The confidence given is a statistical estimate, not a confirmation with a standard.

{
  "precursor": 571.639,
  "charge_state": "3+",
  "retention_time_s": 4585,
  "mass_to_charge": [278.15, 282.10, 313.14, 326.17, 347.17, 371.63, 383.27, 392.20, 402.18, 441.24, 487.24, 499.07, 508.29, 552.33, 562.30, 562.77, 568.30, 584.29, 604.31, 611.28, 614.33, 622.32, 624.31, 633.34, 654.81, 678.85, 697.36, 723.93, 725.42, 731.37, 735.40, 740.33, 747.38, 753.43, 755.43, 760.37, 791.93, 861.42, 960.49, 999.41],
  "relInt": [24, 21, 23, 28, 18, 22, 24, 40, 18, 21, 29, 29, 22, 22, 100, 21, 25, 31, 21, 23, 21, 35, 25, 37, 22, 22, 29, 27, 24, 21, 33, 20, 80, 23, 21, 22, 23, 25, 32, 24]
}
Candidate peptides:
1. NSPIDILVNNAGINMK (probable, 90%)
Molecular formula: C73H125N21O24S | Calculated monoisotopic mass: 1711.8927 Da | Bond coverage: 6 of 15 | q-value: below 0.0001 | Residues the ladder does not order: N1-L7, G12-N14, M15-K16
Annotation:
ion	m/z
y2	278.15
b3-NH3	282.10
int. PID	326.17
int. PIDIL	552.33
y5	562.30
b6-H2O	622.32
y6	633.34
b7-H2O	735.40
y7	747.38
y8	861.42
y9	960.49

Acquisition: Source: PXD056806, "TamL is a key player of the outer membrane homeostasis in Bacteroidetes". Source species: Flavobacterium johnsoniae. The sample: medium: CYE medium. Digestion: trypsin. Mass spectrometer: timsTOF Pro.